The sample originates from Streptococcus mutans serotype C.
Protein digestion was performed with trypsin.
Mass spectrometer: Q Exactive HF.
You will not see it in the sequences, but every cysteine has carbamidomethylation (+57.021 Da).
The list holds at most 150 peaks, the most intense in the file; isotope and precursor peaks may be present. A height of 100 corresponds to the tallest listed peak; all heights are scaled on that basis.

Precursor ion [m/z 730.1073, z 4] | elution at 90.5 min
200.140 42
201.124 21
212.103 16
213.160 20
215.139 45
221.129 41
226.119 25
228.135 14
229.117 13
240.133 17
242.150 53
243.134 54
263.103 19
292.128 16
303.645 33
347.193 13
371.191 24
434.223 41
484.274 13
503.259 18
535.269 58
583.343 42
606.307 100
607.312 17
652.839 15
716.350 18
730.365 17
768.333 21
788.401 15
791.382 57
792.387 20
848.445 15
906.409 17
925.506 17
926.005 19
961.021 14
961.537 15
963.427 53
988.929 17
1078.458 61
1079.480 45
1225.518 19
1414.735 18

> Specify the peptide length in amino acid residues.
27 amino acid residues.

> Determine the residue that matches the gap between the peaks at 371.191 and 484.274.
Here the gap is 113.083, a match for leucine or isoleucine (L/I) with its residue mass of 113.084.

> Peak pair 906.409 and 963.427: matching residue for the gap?
The spacing of 57.018 matches glycine (G), whose residue mass is 57.021.

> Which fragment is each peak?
[(213.16, "internal LV"), (215.14, "internal LE-CO"), (242.15, "b3"), (243.13, "internal LE"), (263.10, "internal FD"), (292.13, "internal YQ"), (347.19, "y3"), (371.19, "b4"), (434.22, "y4"), (484.27, "b5"), (535.27, "y5"), (583.34, "b6"), (606.31, "y6"), (607.31, "y6 13C"), (716.35, "y7-H2O"), (791.38, "y8"), (792.39, "y8 13C"), (906.41, "y9"), (963.43, "y10"), (1078.46, "y11"), (1225.52, "y12")]

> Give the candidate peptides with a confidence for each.
- GALELVIKPYDTYQTFDGDGQATSAEK | firm

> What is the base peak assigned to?
The peak at m/z 606.307 comes from y6, that is, the last 6 residues (ATSAEK), charge 1+.